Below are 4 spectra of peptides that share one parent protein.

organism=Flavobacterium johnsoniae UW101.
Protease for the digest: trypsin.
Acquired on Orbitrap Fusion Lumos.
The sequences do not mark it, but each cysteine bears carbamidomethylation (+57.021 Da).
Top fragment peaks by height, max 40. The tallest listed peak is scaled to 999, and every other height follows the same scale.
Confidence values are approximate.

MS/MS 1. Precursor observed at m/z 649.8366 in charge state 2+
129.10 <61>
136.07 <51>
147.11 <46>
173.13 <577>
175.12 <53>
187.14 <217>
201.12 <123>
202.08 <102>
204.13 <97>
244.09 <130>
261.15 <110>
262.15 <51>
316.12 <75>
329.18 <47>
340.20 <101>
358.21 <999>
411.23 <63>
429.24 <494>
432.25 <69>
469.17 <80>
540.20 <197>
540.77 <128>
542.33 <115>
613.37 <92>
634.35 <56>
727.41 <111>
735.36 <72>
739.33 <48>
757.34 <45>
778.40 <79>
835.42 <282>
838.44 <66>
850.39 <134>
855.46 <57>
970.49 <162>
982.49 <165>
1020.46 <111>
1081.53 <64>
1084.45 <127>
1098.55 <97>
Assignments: 147.11 y1 +K, 204.13 y2 +G, 261.15 y3 +G, 358.21 y4 +P, 429.24 y5 +A, 542.33 y6 +I, 613.37 y7 +A, 727.41 y8 +N, 855.46 y9 +Q, 970.49 y10 +D, 1098.55 y11 +Q, 201.12 b2 +SI, 329.18 b3 +Q, 757.34 b7, 129.10 y1-H2O, 340.20 y4-H2O, 838.44 y9-NH3, 1081.53 y11-NH3, 540.77 y11-H2O^2+, 739.33 b7-H2O, 173.13 a2, 244.09 internal QD
Likeliest peptide: SIQDQNAIAPGGK - confident
Likely interfering peptide: NSNFGGSTSAISR [z=2] - 175.12 y1, 202.08 b2, 262.15 y2, 316.12 b3, 634.35 y6, 778.40 y8, 835.42 y9, 982.49 y10

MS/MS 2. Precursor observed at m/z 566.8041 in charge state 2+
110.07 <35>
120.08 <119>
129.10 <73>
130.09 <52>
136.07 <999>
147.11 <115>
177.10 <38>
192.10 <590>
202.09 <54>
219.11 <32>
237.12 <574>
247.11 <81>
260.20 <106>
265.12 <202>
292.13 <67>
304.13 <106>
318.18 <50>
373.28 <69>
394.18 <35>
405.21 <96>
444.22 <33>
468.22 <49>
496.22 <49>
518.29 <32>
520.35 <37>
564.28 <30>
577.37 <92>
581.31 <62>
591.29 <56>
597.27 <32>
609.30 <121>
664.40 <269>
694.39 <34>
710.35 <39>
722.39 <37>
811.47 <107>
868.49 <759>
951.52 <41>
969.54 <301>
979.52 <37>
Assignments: 147.11 y1 +K, 260.20 y2 +I, 373.28 y3 +L, 520.35 y4 +F, 577.37 y5 +G, 664.40 y6 +S, 811.47 y7 +F, 868.49 y8 +G, 969.54 y9 +T, 265.12 b2 +YT, 129.10 y1-H2O, 130.09 y1-NH3, 951.52 y9-H2O, 247.11 b2-H2O, 304.13 b3-H2O, 237.12 a2, 292.13 internal GFS, 318.18 internal GFL, 405.21 internal SGFL, 120.08 imm(F), 136.07 imm(Y)
Likeliest peptide: YTGFSGFLIK - confident

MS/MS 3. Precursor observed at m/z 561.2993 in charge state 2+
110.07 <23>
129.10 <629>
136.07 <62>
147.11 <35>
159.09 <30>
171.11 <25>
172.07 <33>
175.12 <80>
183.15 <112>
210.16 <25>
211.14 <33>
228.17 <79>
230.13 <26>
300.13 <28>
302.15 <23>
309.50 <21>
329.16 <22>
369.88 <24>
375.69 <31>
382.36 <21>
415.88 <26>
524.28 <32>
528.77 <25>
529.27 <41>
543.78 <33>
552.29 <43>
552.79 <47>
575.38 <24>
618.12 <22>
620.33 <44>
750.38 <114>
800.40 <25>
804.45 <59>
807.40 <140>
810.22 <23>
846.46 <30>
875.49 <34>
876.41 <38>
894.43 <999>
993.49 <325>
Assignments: 175.12 y1 +R, 524.28 y4 +FTT, 750.38 y6 +PE, 375.69 y6^2+, 807.40 y7 +G, 894.43 y8 +S, 993.49 y9 +V, 228.17 b2 +KV, 876.41 y8-H2O, 210.16 b2-H2O, 211.14 b2-NH3, 552.29 parent-H2O^2+, 552.79 parent-NH3^2+
Likeliest peptide: KVSGPEFTTR - confident

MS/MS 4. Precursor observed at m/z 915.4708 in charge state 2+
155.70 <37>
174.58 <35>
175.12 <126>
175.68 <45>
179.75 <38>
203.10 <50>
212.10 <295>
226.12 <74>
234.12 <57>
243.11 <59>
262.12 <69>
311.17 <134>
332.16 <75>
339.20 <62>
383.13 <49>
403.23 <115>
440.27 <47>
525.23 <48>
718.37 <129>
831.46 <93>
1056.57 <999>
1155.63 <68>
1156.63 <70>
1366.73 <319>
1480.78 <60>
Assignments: 175.12 y1 +R, 403.23 y3 +ID, 718.37 y6 +SLD, 831.46 y7 +I, 1056.57 y9 +PQ, 1155.63 y10 +V, 1366.73 y12 +PN, 1480.78 y13 +N, 203.10 b2 +TT, 332.16 b3-H2O, 212.10 internal NP, 226.12 internal PQ, 234.12 internal FN-CO, 262.12 internal FN, 311.17 internal PNV, 339.20 internal PQI, 1156.63 y10 13C
Likeliest peptide: TTFNPNVPQISLDIDR - confident

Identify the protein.
Transporter, hydrophobe/amphiphile efflux-1 (HAE1) family (Fjoh_0907, A5FLI2).

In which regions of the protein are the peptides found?
SIQDQNAIAPGGK (207-219), YTGFSGFLIK (525-534), TTFNPNVPQISLDIDR (713-728), KVSGPEFTTR (804-813).

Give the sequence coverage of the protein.
Covered residues: 49/1048 (5%).